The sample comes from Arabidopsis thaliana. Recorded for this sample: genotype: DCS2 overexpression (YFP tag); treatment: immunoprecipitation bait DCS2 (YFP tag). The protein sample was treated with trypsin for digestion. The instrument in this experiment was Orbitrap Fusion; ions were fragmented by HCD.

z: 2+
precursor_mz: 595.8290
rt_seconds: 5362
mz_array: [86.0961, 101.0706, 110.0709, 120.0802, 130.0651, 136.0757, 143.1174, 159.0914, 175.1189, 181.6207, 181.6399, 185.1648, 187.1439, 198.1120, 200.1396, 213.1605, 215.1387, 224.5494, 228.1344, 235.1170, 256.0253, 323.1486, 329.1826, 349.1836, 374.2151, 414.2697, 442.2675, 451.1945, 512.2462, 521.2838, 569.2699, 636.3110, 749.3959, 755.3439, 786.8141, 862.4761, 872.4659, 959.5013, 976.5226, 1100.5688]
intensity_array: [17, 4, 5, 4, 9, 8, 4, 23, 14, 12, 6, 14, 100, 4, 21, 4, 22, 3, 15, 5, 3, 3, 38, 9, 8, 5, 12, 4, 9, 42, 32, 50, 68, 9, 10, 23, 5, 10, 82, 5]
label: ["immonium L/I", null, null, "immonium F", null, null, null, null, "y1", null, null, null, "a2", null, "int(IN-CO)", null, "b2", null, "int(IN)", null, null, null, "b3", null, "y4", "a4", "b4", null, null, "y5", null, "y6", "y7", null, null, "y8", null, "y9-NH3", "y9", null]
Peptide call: TINLIDFGAAR, high, 99%
PTMs: none
Monoisotopic mass: 1189.6455 Da
Matched intensity: 74%
Backbone bonds with an ion: 7 of 10
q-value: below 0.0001
Precursor neutral mass: 1189.643 Da
Order not fixed by the main ion series: T1-I2, G8-A10